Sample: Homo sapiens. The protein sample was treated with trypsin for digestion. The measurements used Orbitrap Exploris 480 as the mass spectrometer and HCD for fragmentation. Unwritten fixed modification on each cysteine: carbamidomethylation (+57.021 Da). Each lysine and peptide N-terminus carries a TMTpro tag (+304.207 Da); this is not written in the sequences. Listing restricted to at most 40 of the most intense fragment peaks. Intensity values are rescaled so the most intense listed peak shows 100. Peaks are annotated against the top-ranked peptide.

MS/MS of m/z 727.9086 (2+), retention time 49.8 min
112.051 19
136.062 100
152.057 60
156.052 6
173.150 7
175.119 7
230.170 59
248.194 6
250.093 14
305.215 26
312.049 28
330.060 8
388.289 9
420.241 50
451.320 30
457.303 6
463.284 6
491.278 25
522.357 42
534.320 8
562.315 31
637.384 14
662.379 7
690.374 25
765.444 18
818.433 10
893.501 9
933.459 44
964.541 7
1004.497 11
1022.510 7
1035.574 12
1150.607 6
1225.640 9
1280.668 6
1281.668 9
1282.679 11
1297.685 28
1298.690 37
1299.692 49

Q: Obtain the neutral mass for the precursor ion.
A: The expression (m/z − 1.00728) × 2 evaluates to 1453.803 Da.

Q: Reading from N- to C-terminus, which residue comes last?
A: K = lysine.

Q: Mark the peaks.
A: 451.320 -> y1 +K; 522.357 -> y2 +A; 637.384 -> y3 +D; 765.444 -> y4 +Q; 893.501 -> y5 +Q; 964.541 -> y6 +A; 1035.574 -> y7 +A; 420.241 -> b1 +D; 491.278 -> b2 +A; 562.315 -> b3 +A; 690.374 -> b4 +Q; 818.433 -> b5 +Q; 933.459 -> b6 +D; 1004.497 -> b7 +A; 463.284 -> a2; 534.320 -> a3; 662.379 -> a4; 305.215 -> cleaved tag

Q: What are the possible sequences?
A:
#1 DAAQQDAK	very strong, 99%

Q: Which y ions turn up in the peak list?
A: y1, y2, y3, y4, y5, y6 and y7.

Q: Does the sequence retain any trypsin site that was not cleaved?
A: Zero missed sites.

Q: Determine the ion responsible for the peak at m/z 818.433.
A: m/z: 818.433 | Ion: b5 | Description: the first 5 residues (DAAQQ), charge 1+